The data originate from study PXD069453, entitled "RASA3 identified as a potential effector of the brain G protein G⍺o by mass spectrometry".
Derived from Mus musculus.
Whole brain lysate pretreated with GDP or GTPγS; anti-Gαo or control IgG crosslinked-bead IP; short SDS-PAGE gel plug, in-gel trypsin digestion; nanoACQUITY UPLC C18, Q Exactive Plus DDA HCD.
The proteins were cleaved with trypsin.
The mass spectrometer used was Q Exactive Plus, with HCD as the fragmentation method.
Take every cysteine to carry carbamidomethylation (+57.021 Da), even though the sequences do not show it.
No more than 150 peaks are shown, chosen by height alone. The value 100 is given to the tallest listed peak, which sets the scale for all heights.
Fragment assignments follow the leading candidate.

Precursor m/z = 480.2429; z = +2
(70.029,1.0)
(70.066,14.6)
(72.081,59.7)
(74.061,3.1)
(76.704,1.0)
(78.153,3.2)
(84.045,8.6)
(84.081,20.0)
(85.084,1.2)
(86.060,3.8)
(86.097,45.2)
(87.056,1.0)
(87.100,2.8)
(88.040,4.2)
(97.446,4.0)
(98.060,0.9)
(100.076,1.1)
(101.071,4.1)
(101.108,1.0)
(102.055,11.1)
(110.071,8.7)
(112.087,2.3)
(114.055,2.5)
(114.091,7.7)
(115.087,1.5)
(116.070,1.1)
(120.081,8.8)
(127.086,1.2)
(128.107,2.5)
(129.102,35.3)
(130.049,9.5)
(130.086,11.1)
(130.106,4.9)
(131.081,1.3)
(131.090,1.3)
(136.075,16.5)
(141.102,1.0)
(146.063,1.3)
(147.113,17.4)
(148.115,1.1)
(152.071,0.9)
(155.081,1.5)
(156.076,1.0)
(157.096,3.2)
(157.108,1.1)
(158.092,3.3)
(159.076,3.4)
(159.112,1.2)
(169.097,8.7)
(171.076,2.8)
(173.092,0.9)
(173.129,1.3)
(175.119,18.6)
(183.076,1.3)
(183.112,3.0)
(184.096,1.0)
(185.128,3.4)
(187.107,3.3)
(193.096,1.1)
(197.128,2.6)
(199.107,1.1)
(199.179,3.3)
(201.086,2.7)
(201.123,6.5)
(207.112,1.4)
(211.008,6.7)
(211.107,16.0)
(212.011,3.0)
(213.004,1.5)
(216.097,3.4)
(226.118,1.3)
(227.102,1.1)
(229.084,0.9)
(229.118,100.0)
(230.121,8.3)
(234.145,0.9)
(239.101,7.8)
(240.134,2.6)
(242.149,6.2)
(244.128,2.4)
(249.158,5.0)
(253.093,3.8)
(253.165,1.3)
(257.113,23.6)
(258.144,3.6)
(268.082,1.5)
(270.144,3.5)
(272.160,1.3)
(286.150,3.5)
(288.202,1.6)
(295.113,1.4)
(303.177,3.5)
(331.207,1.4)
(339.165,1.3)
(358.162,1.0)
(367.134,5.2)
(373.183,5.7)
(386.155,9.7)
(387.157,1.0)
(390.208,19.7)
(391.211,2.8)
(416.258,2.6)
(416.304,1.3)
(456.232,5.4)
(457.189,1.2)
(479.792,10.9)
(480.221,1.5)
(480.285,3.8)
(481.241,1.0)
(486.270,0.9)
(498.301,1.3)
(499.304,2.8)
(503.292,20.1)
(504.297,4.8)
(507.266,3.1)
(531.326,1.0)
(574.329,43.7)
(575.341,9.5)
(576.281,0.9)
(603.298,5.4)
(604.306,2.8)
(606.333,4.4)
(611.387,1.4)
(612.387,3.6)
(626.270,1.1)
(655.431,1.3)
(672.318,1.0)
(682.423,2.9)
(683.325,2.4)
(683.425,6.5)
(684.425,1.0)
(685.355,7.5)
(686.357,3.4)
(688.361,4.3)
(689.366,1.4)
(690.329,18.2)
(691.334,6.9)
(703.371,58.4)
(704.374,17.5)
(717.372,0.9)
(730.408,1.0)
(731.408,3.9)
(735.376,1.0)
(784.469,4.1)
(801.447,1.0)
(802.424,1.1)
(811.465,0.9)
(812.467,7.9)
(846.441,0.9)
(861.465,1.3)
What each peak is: immonium V = 72.08, immonium E-H2O = 84.05, immonium L/I = 86.10, immonium L/I 13C = 87.10, immonium D = 88.04, immonium Q = 101.07, immonium E = 102.06, immonium R-NH3 = 112.09, a1 = 130.05, y1-H2O = 157.11, y1-NH3 = 158.09, internal-EA-CO = 173.09, internal-LS-CO = 173.13, y1 = 175.12, internal-EA-H2O = 183.08, internal-LS-H2O = 183.11, internal-AL = 185.13, internal-EA = 201.09, internal-LS = 201.12, internal-SQ = 216.10, a2 = 229.12, a2 13C = 230.12, b2-H2O = 239.10, b2 = 257.11, internal-ALS = 272.16, y2-NH3 = 286.15, y2 = 303.18, a3 = 358.16, y3-NH3 = 373.18, b3 = 386.16, b3 13C = 387.16, y3 = 390.21, y3 13C = 391.21, b4 = 457.19, y4-NH3 = 486.27, y4 = 503.29, y4 13C = 504.30, y5 = 574.33, y6-H2O = 685.36, y6-H2O 13C = 686.36, y6 = 703.37, y6 13C = 704.37
Candidates, best first: {"[Acetyl]-DVEALSQR": 0.70}
Observed mass: 958.471 Da